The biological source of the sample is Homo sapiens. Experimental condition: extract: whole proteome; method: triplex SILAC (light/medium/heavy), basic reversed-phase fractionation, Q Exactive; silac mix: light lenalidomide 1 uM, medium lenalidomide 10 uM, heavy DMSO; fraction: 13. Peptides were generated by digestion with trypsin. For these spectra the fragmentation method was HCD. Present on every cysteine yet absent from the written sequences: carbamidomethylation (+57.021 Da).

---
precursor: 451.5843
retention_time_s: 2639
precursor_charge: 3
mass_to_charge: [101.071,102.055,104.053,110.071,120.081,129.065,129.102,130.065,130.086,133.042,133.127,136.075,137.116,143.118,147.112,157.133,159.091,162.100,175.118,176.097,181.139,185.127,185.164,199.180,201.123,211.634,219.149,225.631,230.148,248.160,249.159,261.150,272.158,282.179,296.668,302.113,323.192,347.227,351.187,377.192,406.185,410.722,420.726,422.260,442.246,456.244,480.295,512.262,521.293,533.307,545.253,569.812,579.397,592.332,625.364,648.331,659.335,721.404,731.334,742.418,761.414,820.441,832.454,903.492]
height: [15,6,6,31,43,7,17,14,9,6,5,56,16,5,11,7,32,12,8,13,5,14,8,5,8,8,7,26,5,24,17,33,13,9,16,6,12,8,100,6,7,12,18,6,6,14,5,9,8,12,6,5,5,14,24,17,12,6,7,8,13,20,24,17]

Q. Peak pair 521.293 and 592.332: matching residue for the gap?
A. gap=71.039; residue=alanine (A); residue mass=71.037

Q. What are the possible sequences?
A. RGHVAALDWVTK - very strong

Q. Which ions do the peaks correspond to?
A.
- 110.071: imm. H
- 129.102: y1-H2O
- 130.086: y1-NH3
- 147.112: y1
- 157.133: int(AL-CO)
- 159.091: imm. W
- 176.097: b3^2
- 185.127: int(AL)
- 201.123: int(VT)
- 225.631: b4^2
- 230.148: y2-H2O
- 248.160: y2
- 261.150: b5^2
- 296.668: b6^2
- 302.113: int(DW)
- 323.192: a3
- 347.227: y3
- 351.187: b3
- 410.722: b8^2
- 521.293: b5
- 533.307: y4
- 592.332: b6
- 648.331: y5
- 761.414: y6
- 820.441: b8
- 832.454: y7
- 903.492: y8

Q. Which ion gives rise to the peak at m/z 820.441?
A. It is b8 at m/z 820.441: the first 8 residues (RGHVAALD), charge 1+.

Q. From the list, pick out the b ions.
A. b3, b4, b5, b6 and b8.